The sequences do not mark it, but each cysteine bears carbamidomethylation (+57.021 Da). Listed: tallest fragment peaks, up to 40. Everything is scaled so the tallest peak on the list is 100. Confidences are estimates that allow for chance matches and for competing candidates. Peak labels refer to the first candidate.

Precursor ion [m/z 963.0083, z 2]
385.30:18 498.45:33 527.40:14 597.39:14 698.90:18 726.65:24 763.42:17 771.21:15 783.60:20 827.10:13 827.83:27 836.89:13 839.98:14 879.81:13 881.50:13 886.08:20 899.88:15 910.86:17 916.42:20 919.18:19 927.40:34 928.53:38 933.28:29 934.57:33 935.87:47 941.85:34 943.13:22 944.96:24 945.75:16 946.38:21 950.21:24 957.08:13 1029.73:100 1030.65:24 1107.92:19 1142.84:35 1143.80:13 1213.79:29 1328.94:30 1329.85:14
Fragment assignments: y4+ = 527.40, y6+ = 726.65, y7+ = 827.83, y8+ = 928.53, y9+ = 1029.73, y10+ = 1142.84, y11+ = 1213.79, y12+ = 1328.94, y14++ = 771.21, b3+ = 385.30, b4+ = 498.45, b5+ = 597.39, b7+ = 783.60, y9+ 13C = 1030.65, y10+ 13C = 1143.80, y12+ 13C = 1329.85
Ranking: {"(carb)-IVEIVDAITTTAQSHQR": 0.90}
Molecular formula: C81H137N25O29; Precursor error: +0.3 ppm; Share of listed intensity explained: 47%; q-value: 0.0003; From protein: ATP-dependent 6-phosphofructokinase, muscle type (Pfkm, P47857)

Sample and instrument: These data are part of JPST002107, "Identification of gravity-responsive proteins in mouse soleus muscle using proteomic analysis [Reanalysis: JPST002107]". In terms of species, the sample is from Mus musculus. The proteins were cleaved with trypsin. The instrument in this experiment was LTQ Orbitrap Elite. The fragment scans are low resolution (about ±0.5 m/z).